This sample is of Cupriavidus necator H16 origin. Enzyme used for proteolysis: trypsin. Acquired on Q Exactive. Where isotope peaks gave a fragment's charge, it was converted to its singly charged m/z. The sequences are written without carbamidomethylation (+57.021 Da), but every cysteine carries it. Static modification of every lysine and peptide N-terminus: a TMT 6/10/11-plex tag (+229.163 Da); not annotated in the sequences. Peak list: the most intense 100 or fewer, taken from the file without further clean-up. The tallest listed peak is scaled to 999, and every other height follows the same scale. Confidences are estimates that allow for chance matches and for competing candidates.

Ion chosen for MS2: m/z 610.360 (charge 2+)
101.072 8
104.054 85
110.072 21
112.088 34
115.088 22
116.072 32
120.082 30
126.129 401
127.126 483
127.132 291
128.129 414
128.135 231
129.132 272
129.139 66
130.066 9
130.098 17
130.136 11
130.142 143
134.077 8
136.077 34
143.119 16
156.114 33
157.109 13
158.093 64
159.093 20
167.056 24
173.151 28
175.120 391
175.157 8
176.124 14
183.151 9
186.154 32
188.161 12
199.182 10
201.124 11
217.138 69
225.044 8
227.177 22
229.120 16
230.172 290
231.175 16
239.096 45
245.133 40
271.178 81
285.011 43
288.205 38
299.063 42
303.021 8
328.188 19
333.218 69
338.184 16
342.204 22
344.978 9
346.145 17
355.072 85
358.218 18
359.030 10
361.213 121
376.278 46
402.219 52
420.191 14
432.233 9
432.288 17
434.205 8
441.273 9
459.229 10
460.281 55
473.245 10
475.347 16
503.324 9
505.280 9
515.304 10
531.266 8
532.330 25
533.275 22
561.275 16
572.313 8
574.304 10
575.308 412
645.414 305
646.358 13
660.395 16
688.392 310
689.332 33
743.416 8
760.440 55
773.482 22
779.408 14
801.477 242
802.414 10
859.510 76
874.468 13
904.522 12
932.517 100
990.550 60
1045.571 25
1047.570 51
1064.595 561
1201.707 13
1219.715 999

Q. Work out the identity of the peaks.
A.
175.120 → y1
288.205 → y2
532.330 → y4
645.414 → y5
760.440 → y6
859.510 → y7
361.213 → b1
460.281 → b2
575.308 → b3
688.392 → b4
801.477 → b5
932.517 → b6
157.109 → y1-H2O
158.093 → y1-NH3
271.178 → y2-NH3
402.219 → y3-NH3
515.304 → y4-NH3
743.416 → y6-NH3
333.218 → a1
432.288 → a2
660.395 → a4
773.482 → a5
904.522 → a6
1219.715 → precursor
199.182 → internal-II-CO
201.124 → internal-DI-CO
217.138 → internal-IM-CO
227.177 → internal-II
229.120 → internal-DI
245.133 → internal-IM
328.188 → internal-VDI
342.204 → internal-DII
358.218 → internal-IIM
441.273 → internal-VDII
473.245 → internal-DIIM
104.054 → imm M
112.088 → imm R-NH3
230.172 → cleaved tag
126.129 → tag reporter
127.126 → tag reporter
127.132 → tag reporter
128.129 → tag reporter
128.135 → tag reporter
129.132 → tag reporter
129.139 → tag reporter
130.136 → tag reporter
130.142 → tag reporter
176.124 → y1 isotope
231.175 → cleaved tag isotope

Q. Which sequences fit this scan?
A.
1. MVDIIMIR, probability 99%

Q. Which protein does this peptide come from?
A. Ornithine carbamoyltransferase (argF, Q0K783), residues 100 to 107.